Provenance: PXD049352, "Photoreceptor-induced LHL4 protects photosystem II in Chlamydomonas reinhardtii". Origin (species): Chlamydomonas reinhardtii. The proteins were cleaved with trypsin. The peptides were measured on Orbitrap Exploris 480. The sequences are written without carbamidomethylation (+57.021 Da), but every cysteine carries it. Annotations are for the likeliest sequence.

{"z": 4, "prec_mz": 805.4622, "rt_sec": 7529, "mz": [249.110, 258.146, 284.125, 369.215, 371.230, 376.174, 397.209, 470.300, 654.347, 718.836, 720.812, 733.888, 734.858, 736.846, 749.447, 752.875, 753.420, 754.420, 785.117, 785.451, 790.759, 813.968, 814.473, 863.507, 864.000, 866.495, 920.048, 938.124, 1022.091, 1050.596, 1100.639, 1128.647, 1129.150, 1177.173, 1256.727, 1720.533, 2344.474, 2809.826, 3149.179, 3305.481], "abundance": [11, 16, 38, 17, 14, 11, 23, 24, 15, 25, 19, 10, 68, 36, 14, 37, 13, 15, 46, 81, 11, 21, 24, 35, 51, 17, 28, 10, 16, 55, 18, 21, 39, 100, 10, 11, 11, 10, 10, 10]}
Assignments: 749.447 y15²⁺ | 813.968 y16²⁺ | 863.507 y17²⁺ | 920.048 y18²⁺ | 1022.091 y20²⁺ | 1050.596 y21²⁺ | 1128.647 y23²⁺ | 1177.173 y24²⁺ | 785.117 y24³⁺ | 371.230 b4 | 470.300 b5 | 753.420 b8 | 866.495 b9 | 1100.639 b23-H2O²⁺ | 1256.727 b27-H2O²⁺ | 258.146 int VTG | 284.125 int PDA | 397.209 int PDAI | 785.451 y24³⁺ isotope | 814.473 y16²⁺ isotope | 1129.150 y23²⁺ isotope
Peptide candidates: {"IVTGVPDAIPGVGGFIVELLRGGVGVGQATLTR": 0.90}
Modified residues: none
Chemical formula: C145H244N40O42
Error: +0.3 ppm
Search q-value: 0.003
From protein: Cytochrome b6 (petB, Q00471)
Residues: 150-182
Organism: Chlamydomonas reinhardtii
Precursor neutral mass: 3217.820 Da
Residues whose order the peaks leave open: I1-G4, P6-A8, G11-V12, G14-F15, L19-R33